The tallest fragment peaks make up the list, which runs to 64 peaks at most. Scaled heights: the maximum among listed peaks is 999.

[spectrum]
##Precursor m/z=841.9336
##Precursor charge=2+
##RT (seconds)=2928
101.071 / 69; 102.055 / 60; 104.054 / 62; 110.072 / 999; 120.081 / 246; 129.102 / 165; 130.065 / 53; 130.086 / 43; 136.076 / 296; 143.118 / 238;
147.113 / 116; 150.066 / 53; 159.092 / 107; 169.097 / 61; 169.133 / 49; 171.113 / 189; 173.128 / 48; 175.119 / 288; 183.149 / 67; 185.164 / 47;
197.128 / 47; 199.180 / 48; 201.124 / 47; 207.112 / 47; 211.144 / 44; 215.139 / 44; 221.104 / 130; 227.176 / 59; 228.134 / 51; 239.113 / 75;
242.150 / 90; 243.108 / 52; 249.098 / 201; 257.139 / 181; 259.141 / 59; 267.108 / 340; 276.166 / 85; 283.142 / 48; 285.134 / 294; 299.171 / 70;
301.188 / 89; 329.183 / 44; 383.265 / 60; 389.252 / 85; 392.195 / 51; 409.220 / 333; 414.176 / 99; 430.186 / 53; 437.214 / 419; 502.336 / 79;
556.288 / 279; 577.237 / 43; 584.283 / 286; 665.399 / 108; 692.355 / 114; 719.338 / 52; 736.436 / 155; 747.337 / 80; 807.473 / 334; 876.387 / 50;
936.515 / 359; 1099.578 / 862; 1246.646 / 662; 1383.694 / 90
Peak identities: none made
Peptide call: not identified
Neutral mass: 1681.853 Da

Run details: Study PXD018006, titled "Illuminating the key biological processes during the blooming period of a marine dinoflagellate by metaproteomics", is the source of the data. Species: Prorocentrum donghaiense. The sample: material: cells (field phytoplankton); setting: coastal sea, dinoflagellate bloom area; extract: tryptic peptides, high-pH reversed-phase fraction. The proteins underwent trypsin digestion. Spectra were acquired by HCD fragmentation; the instrument was Q Exactive HF.